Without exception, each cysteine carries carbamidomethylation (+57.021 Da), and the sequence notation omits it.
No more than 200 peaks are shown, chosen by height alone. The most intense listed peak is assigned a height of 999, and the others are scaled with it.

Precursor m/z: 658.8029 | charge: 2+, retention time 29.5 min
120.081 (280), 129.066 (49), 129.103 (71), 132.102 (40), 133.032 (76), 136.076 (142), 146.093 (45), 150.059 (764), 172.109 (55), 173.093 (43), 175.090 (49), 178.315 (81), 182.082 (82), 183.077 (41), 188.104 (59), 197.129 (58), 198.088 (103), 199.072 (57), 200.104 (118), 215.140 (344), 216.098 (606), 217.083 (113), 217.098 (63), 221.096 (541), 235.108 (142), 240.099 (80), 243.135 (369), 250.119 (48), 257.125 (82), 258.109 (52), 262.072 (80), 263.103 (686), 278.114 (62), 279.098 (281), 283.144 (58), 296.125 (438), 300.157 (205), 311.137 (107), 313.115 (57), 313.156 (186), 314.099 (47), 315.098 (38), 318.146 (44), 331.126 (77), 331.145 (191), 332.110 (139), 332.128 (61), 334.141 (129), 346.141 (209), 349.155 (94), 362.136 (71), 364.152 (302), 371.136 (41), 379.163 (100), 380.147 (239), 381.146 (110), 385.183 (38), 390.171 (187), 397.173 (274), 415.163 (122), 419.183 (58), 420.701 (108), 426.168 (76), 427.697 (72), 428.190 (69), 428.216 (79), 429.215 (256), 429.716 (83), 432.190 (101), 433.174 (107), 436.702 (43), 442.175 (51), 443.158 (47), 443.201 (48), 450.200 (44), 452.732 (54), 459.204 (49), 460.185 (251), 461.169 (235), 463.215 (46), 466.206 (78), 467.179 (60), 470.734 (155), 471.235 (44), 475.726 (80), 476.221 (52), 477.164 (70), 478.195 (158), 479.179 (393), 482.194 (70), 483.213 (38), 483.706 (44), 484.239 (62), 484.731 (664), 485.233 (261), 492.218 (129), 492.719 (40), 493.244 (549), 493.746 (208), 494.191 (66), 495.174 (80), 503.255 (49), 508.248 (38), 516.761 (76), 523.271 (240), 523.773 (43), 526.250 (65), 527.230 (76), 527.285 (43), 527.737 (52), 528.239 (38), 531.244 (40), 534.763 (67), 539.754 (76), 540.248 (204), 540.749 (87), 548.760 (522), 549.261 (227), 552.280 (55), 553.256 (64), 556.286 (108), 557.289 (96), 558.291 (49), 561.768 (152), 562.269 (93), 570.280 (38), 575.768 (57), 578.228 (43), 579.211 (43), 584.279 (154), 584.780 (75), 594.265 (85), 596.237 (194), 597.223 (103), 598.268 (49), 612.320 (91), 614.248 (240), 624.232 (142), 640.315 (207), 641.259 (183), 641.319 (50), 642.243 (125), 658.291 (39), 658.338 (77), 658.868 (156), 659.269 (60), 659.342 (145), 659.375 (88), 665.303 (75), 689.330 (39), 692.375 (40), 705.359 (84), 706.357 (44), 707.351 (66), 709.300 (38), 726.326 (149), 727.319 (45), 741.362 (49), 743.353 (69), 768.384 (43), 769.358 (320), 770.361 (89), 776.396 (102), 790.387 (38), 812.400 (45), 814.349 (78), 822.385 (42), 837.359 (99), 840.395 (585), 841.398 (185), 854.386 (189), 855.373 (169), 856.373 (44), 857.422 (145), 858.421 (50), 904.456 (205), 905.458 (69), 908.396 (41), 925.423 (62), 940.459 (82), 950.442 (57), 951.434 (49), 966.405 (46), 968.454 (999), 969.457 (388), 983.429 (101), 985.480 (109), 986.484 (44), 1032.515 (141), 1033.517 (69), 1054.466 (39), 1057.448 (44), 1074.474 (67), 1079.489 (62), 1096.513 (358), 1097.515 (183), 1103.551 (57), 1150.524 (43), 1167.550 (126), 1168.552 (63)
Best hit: LEM(+15.99)IHEAQQAM
ID confidence: 99%
Alternatives: none
Mods: oxidation on M3
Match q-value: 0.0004
Protein match: Clusterin (CLU, P10909)
Peak assignments: 150.059: y1, 215.140: a2, 221.096: y2, 243.135: b2, 331.145: y3-H2O, 349.155: y3, 385.183: b6++, 390.171: b3, 420.701: b7++, 459.204: y4-H2O, 460.185: y4-NH3, 466.206: internal HEAQ, 475.726: b8-H2O++, 476.221: b8-NH3++, 484.731: b8++, 485.233: b8++ isotope, 503.255: b4, 527.230: internal EM(+15.99)IH, 528.239: internal EM(+15.99)IH isotope, 539.754: b9-H2O++, 540.248: b9-NH3++, 540.749: b9-NH3++ isotope, 548.760: b9++, 549.261: b9++ isotope, 575.768: b10-NH3++, 584.279: b10++, 584.780: b10++ isotope, 612.320: a5, 640.315: b5, 641.319: b5 isotope, 705.359: b6-CH4SO, 706.357: b6-CH4SO isotope, 741.362: a6, 769.358: b6, 770.361: b6 isotope, 776.396: b7-CH4SO, 812.400: a7, 814.349: y7, 822.385: b7-H2O, 840.395: b7, 841.398: b7 isotope, 904.456: b8-CH4SO, 905.458: b8-CH4SO isotope, 940.459: a8, 950.442: b8-H2O, 968.454: b8, 969.457: b8 isotope, 1032.515: b9-CH4SO, 1033.517: b9-CH4SO isotope, 1057.448: y9-NH3, 1074.474: y9, 1079.489: b9-NH3, 1096.513: b9, 1097.515: b9 isotope, 1103.551: b10-CH4SO, 1150.524: b10-NH3, 1167.550: b10, 1168.552: b10 isotope

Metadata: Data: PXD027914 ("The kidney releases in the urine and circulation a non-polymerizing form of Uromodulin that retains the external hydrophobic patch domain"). In terms of species, the sample is from Homo sapiens. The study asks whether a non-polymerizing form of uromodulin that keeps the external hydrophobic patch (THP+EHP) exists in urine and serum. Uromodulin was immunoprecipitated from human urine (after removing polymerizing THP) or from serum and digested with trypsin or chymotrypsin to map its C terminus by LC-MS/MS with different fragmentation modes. Sample conditions: method: Orbitrap Fusion Lumos, chymotrypsin digest, EThcD. Proteins were cut into peptides with chymotrypsin. Fragmentation | HCD.